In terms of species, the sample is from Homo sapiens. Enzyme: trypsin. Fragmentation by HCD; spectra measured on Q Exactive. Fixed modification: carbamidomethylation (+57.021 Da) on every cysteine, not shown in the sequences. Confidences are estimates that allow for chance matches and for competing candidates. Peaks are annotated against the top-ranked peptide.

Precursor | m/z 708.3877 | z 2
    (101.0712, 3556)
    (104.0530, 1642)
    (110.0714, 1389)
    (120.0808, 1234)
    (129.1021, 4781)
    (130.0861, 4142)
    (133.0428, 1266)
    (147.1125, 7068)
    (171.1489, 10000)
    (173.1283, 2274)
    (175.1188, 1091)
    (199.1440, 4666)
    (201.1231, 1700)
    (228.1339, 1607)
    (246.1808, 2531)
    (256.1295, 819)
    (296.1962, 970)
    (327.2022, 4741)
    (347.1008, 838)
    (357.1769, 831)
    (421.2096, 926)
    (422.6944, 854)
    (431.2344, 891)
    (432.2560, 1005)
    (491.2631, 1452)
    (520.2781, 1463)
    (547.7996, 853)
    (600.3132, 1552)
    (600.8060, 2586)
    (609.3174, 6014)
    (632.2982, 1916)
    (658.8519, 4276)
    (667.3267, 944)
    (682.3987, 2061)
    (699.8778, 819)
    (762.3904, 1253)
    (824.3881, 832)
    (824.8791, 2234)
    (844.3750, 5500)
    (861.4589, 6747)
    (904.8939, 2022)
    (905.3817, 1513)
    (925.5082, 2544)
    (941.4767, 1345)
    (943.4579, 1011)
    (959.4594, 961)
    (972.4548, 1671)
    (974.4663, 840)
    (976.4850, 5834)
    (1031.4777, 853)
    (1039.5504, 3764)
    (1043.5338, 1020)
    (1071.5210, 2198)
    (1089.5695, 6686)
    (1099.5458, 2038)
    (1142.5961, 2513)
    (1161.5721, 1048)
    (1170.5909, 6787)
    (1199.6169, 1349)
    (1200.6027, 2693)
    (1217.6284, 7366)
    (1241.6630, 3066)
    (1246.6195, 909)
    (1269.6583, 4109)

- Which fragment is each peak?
  147.1125 y1 +K, 246.1808 y2 +V, 491.2631 y4 +NM, 762.3904 y6 +RD, 861.4589 y7 +V, 431.2344 y7²⁺, 976.4850 y8 +D, 1089.5695 y9 +L, 1217.6284 y10 +Q, 609.3174 y10²⁺, 658.8519 y11²⁺ +V, 199.1440 b2 +VV, 327.2022 b3 +Q, 925.5082 b8, 1039.5504 b9 +N, 520.2781 b9²⁺, 1170.5909 b10 +M, 1269.6583 b11 +V, 129.1021 y1-H2O, 130.0861 y1-NH3, 959.4594 y8-NH3, 1199.6169 y10-H2O, 1200.6027 y10-NH3, 600.3132 y10-H2O²⁺, 600.8060 y10-NH3²⁺, 171.1489 a2, 1142.5961 a10, 1241.6630 a11, 699.8778 parent-NH3²⁺, 228.1339 VQ internal, 357.1769 QLD internal, 101.0712 imm. Q, 104.0530 imm. M

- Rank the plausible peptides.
  VVQLDVRDNMVK (very high, 99%)
Another precursor seems to contribute: LSLCGEESFGTGSDHIREK [z=3] - 201.1231 b2, 432.2560 y3, 682.3987 y5, 941.4767 y8, 1099.5458 y10, 1246.6195 y11